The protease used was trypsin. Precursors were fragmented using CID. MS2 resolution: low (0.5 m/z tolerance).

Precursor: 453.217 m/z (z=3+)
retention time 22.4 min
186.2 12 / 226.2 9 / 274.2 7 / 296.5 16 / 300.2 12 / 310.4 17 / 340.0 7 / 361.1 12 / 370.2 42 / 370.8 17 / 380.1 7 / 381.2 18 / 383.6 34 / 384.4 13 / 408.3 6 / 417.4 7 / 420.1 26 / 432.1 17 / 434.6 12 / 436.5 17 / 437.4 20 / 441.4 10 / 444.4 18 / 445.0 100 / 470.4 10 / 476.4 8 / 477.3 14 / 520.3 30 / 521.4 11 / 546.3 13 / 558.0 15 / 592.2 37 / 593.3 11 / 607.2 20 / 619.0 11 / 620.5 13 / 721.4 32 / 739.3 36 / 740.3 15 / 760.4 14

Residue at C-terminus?
Lysine, symbol K.

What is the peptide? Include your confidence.
DKYIVM[Oxidation]DENSK [0.98]

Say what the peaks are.
226.2: b2-H2O, 310.4: b5^2, 370.2: y6^2, 383.6: b6^2, 420.1: y7^2, 441.4: b7^2, 476.4: y8^2, 477.3: y4, 520.3: b4, 521.4: b4 M+1, 558.0: y9^2, 592.2: y5, 593.3: y5 M+1, 739.3: y6, 740.3: y6 M+1